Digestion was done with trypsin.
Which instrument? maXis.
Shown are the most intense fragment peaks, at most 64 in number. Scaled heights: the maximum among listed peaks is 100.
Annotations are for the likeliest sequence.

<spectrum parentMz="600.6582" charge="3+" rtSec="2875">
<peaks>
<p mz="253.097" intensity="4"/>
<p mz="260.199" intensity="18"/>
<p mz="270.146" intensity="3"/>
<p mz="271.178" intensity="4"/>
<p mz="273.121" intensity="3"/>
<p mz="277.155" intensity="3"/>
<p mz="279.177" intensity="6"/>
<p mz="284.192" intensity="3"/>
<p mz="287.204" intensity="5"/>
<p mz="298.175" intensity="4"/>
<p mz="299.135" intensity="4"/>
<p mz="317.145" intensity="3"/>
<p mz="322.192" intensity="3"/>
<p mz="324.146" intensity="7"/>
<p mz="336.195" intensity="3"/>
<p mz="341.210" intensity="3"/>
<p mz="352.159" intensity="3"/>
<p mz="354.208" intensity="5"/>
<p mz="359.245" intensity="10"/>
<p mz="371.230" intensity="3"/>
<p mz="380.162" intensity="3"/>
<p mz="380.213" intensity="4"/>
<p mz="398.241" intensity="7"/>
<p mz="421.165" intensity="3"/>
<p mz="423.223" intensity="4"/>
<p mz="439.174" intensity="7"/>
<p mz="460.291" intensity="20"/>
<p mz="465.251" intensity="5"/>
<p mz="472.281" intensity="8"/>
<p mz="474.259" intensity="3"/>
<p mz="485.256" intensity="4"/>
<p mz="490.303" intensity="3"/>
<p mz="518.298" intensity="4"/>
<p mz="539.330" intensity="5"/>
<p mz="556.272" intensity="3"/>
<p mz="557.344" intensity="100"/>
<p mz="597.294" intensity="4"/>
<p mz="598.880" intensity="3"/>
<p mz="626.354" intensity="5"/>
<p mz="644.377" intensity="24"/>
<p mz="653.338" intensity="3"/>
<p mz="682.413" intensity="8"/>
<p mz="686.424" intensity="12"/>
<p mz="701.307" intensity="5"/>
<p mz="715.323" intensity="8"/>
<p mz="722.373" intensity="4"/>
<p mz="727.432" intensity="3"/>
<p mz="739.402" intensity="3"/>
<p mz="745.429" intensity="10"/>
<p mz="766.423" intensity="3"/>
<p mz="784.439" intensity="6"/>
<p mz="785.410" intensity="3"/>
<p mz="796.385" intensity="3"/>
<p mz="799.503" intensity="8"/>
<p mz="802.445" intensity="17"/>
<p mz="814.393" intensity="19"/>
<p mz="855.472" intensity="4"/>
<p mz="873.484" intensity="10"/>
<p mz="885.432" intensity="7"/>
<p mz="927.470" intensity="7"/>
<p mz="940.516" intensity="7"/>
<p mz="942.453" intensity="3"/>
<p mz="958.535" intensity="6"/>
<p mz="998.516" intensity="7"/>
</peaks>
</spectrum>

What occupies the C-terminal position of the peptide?
R, arginine.

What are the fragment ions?
253.10 is int(HD); 270.15 is int(PTA); 271.18 is y2-NH3; 277.16 is b2; 279.18 is y5^2; 317.15 is int(AGTS); 324.15 is int(WH); 359.25 is y3; 439.17 is int(WHD); 460.29 is y4; 465.25 is int(HDVL); 539.33 is y5-H2O; 557.34 is y5; 644.38 is y6; 715.32 is b5; 745.43 is y7; 784.44 is y8-H2O; 785.41 is y8-NH3; 796.39 is b6-H2O; 802.45 is y8; 814.39 is b6; 855.47 is y9-H2O; 873.48 is y9; 927.47 is b7; 998.52 is b8

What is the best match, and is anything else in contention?
LYWHDVLAGTSPTAIR
Confidence: 99%

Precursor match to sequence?
The mass error is +9.0 ppm, as the calculated m/z is 600.6528.